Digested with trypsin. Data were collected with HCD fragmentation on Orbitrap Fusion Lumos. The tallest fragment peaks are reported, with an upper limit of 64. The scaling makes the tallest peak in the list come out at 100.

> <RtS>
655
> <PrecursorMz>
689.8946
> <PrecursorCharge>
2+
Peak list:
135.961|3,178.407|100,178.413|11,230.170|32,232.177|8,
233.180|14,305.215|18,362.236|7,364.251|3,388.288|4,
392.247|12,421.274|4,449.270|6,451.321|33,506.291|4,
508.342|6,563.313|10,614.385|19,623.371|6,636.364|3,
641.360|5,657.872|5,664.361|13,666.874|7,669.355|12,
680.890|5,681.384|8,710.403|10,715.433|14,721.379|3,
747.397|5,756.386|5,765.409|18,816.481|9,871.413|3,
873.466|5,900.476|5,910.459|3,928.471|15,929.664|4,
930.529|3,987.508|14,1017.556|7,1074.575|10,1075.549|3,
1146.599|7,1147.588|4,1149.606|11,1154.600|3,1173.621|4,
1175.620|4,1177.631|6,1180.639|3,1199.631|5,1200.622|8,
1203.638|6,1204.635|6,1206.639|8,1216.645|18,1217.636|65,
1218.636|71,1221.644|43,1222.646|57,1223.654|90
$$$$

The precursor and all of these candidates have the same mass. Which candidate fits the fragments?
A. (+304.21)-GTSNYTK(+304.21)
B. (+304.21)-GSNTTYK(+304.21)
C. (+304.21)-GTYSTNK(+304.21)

(+304.21)-GSNTTYK(+304.21) (B).

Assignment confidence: 0.99
Identified fragments: 305.215 intact tag; 362.236 b1; 421.274 a2; 449.270 b2; 451.321 y1; 563.313 b3; 614.385 y2; 636.364 a4; 664.361 b4; 680.890 prec-H2O++; 681.384 prec-NH3++; 715.433 y3; 747.397 b5-H2O; 765.409 b5; 816.481 y4; 900.476 a6; 910.459 b6-H2O; 928.471 b6; 930.529 y5; 1017.556 y6